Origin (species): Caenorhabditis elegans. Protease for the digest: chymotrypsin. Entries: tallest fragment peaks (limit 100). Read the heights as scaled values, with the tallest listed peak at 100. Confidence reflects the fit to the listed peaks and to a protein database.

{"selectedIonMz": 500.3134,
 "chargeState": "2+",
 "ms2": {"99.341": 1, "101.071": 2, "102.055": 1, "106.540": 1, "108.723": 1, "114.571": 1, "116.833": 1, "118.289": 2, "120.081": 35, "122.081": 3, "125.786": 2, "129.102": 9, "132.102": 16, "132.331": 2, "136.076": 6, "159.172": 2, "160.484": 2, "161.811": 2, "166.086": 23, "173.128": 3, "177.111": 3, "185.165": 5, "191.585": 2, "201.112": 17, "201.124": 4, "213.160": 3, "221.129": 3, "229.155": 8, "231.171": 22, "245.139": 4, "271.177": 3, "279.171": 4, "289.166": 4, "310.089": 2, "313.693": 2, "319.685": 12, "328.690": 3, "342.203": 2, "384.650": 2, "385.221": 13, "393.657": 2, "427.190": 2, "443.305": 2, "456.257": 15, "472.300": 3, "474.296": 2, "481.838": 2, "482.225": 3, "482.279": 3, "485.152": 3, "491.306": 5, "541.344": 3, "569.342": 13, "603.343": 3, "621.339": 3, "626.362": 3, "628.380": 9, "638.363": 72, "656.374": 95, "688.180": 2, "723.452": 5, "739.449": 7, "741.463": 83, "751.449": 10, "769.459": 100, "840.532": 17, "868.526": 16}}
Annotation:
mz,ion
132.102,y1 +L
231.171,y2 +V
385.221,b3 +RLD
456.257,b4 +A
569.342,b5 +I
656.374,b6 +S
328.690,b6++
769.459,b7 +I
868.526,b8 +V
213.160,y2-H2O
638.363,b6-H2O
319.685,b6-H2O++
751.449,b7-H2O
541.344,a5
628.380,a6
741.463,a7
840.532,a8
491.306,precursor-H2O++
173.128,int IS-CO
201.124,int IS
Possible peptides:
  RLDAISIVL [very high, 99%]
PTMs: none
Formula: C45H82N12O13
Monoisotopic mass: 998.6124 Da
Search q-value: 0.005
Order not fixed by the main ion series: R1-D3